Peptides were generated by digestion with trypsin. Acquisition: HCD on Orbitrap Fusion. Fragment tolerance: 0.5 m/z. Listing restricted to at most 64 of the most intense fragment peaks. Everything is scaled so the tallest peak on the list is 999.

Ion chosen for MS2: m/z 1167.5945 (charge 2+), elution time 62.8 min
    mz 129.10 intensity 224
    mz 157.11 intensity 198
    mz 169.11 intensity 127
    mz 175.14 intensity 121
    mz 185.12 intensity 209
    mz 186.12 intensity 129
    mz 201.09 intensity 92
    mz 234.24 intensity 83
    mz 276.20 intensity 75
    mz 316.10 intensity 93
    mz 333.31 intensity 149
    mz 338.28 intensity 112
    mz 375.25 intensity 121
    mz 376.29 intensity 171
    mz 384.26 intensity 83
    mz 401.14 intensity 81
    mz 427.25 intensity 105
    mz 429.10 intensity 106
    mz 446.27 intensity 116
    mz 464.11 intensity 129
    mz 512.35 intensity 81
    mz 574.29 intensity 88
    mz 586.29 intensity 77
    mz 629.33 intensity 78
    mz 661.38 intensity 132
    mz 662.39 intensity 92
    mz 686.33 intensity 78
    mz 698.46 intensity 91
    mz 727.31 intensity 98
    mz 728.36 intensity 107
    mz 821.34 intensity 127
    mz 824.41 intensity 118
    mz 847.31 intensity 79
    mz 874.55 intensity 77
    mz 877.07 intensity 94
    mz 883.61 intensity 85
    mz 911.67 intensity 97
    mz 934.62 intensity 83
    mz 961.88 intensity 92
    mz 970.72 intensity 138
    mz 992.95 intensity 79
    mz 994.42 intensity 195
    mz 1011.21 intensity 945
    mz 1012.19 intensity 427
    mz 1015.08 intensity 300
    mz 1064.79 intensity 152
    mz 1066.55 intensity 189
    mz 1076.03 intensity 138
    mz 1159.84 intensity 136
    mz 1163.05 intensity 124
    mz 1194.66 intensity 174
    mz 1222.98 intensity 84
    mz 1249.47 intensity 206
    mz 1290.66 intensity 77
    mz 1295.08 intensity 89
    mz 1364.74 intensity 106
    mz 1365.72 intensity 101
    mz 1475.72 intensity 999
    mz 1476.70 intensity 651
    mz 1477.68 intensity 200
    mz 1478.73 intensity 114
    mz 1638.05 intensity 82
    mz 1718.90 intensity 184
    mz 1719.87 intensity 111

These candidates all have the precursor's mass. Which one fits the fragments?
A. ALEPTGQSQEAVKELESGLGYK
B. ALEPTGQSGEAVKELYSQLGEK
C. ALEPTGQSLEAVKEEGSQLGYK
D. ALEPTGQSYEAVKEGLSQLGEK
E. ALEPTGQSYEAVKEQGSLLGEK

B, peptide ALEPTGQSGEAVKELYSQLGEK. Matched b and y fragment ions: 8 for A, 17 for B, 9 for C, 12 for D and 10 for E.

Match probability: 0.99
Fragment ions: y_19++ (1011.21), y_1-H2O (129.10), b_2 (185.12), a_2 (157.11), y_9 (1066.55), y_10 (1194.66), y_3 (333.31), y_20++ (1076.03), y_6 (661.38), y_7 or b_9-NH3 (824.41), y_4 (446.27), y_12 (1364.74), y_12 isotope (1365.72), y_3-NH3 (316.10), y_5 (574.29), y_16++ (883.61), b_5 (512.35), y_16-H2O++ (874.55), y_2 (276.20)